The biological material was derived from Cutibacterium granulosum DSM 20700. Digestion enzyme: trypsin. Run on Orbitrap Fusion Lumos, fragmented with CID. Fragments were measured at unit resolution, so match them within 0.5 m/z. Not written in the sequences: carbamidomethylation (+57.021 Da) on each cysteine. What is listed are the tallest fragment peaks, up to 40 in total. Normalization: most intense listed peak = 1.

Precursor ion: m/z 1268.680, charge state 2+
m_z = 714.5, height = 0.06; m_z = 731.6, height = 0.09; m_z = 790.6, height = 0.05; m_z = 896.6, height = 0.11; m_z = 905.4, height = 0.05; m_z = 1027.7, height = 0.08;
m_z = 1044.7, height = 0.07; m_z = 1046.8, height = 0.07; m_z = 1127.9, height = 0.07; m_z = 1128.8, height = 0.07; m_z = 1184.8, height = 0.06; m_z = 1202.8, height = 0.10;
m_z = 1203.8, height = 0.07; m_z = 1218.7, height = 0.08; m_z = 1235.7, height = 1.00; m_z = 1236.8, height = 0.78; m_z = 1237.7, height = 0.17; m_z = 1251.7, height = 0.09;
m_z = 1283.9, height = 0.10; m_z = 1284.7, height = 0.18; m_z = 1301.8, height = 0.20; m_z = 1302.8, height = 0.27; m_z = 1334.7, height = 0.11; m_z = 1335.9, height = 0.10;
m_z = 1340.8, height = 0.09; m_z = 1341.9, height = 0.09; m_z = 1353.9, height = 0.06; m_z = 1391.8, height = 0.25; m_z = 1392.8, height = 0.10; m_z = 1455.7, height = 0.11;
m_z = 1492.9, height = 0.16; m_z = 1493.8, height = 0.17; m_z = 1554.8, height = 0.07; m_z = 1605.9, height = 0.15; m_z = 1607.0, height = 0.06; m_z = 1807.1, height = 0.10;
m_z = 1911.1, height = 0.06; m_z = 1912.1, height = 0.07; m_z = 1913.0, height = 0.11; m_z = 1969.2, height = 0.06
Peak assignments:
mz,ion
1235.7,y11
1334.7,y12
1391.8,y13
1492.9,y14
1605.9,y15
1969.2,y18
731.6,b6
1044.7,b9
1202.8,b11
1301.8,b12
1218.7,y11-17
714.5,b6-17
1027.7,b9-17
1127.9,b10-18
1128.8,b10-17
1184.8,b11-18
1283.9,b12-18
790.6,a7
1203.8,b11 isotope
1236.8,y11 isotope
1335.9,y12 isotope
1392.8,y13 isotope
1493.8,y14 isotope
1607.0,y15 isotope
ID: QLVINYSLLTGVPTSDNEGQLFK (fairly high)
Calculated mass: 2535.3221 Da | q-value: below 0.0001 | Neutral mass: 2535.345 Da | Order not fixed by the main ion series: Q1-N5, S7-L8, P13-K23